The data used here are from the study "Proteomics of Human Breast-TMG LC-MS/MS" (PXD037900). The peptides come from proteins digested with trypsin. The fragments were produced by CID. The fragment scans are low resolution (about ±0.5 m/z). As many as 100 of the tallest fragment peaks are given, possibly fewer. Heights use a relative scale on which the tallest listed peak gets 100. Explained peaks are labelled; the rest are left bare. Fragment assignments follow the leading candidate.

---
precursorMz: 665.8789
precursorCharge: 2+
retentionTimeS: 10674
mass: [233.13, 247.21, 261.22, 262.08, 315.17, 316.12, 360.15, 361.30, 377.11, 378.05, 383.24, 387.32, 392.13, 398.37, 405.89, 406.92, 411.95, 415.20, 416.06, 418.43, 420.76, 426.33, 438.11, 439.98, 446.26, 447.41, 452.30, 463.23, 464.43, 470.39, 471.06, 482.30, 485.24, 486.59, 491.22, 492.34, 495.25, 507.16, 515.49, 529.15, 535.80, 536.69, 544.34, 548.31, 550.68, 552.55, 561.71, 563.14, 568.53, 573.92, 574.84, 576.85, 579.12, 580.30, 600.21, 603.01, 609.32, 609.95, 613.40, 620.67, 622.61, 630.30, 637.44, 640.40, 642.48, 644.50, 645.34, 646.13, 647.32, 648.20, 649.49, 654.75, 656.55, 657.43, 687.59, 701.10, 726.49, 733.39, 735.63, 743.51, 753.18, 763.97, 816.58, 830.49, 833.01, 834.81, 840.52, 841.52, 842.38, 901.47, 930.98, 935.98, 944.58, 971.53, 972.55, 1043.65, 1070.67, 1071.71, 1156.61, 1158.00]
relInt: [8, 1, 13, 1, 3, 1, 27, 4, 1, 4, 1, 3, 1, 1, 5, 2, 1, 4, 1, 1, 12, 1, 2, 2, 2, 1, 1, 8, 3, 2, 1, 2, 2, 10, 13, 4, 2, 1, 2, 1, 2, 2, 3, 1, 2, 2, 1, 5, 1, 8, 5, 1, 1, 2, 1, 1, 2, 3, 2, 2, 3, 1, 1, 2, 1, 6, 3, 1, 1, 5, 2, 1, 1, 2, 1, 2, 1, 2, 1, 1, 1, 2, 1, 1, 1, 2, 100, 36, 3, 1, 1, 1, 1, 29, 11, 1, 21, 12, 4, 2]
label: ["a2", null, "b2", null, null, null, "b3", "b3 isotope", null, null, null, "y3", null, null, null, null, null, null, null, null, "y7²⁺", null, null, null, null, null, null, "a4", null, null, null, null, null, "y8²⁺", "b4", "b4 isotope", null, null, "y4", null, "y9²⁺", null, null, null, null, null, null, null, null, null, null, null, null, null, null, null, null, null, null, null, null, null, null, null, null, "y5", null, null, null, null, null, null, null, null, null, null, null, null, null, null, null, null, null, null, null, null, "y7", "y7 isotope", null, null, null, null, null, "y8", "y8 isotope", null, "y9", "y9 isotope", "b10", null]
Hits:
1. IFVMPVEQVIR (99%)
Calculated monoisotopic mass: 1329.7479 Da
Matched intensity: 68%
Bond coverage: 7 of 10
Measured neutral mass: 1329.743 Da
Residues whose order the peaks leave open: I1-F2, P5-V6, V9-I10